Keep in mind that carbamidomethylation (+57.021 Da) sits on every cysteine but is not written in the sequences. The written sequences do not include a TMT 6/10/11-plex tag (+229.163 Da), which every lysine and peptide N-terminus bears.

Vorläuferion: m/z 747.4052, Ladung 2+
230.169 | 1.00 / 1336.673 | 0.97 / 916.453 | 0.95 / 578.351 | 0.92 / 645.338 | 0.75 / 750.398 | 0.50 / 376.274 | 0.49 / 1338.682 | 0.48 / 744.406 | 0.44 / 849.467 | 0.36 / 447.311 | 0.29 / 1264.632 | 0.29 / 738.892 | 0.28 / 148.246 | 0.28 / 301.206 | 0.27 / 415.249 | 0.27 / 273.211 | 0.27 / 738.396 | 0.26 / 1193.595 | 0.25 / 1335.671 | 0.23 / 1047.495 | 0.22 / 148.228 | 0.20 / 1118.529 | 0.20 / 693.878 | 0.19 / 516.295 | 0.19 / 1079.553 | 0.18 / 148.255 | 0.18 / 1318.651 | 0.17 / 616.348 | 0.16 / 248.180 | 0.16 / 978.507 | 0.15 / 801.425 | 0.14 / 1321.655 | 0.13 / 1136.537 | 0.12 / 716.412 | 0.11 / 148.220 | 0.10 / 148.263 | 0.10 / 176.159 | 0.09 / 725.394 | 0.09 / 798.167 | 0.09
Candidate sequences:
1. ANTEVGDMAK (99%)
Modified residues: only the fixed ones
Formula: C57[13C]8H110N14[15N]2O21S
Monoisotopic mass: 1492.7961 Da
Precursor mass error: -0.2 ppm
Intensity explained: 68%
Bonds covered: 9 of 9
Organism: Felis catus
Order not shown by the fragments: none
Ions assigned: intact tag 230.17, b7 916.45, y3 578.35, b4 645.34, y5 750.40, y1 376.27, b5 744.41, y6 849.47, y2 447.31, parent-NH3 2+ 738.89, b1 301.21, b2 415.25, a1 273.21, parent-H2O 2+ 738.40, y9 1193.60, b8 1047.50, b9 1118.53, b3 516.30, y8 1079.55, y7 978.51, b6 801.43, a5 716.41

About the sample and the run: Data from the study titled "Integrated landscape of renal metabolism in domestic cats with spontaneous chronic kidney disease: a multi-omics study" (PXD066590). The sample was obtained from Felis catus. Sample conditions: material: kidney cortex. The proteins had been digested by trypsin. Mass spectrometer used: Orbitrap Fusion Lumos.